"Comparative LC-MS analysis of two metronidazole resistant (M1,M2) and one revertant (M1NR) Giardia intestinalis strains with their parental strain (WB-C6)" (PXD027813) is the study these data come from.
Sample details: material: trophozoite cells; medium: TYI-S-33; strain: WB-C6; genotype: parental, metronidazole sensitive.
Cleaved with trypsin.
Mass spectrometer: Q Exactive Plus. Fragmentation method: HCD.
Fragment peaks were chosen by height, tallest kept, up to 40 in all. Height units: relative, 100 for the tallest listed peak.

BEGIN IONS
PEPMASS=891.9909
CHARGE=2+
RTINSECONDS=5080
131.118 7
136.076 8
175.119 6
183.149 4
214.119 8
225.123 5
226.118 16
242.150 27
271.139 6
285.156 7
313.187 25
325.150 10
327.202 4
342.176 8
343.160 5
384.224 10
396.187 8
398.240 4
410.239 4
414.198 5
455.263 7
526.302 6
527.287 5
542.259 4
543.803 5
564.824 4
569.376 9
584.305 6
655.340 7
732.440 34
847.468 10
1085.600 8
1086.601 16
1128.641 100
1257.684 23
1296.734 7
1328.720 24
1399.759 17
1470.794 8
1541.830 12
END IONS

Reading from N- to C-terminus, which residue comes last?
R, arginine.

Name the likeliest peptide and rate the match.
LQAAAAEPAIDYPALLR
Certainty: high
Alternative assignments: none found

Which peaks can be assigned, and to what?
immonium Y at 136.076; y1 at 175.119; internal AAA at 214.119; b2-NH3 at 225.123; b2 at 242.150; internal QAA at 271.139; internal AAAA at 285.156; b3 at 313.187; internal QAAA at 342.176; internal AAAE at 343.160; b4 at 384.224; b5 at 455.263; b6 at 526.302; y10++ at 564.824; y5 at 569.376; b7 at 655.340; y6 at 732.440; y7 at 847.468; y10 at 1128.641; y11 at 1257.684; y12 at 1328.720; y13 at 1399.759; y14 at 1470.794; y15 at 1541.830

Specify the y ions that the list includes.
y1, y5, y6, y7, y10, y11, y12, y13, y14 and y15.

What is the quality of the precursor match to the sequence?
The mass error is -0.2 ppm, as the calculated m/z is 891.9911.

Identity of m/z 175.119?
That peak, m/z 175.119, is y1: the last residue (R), charge 1+.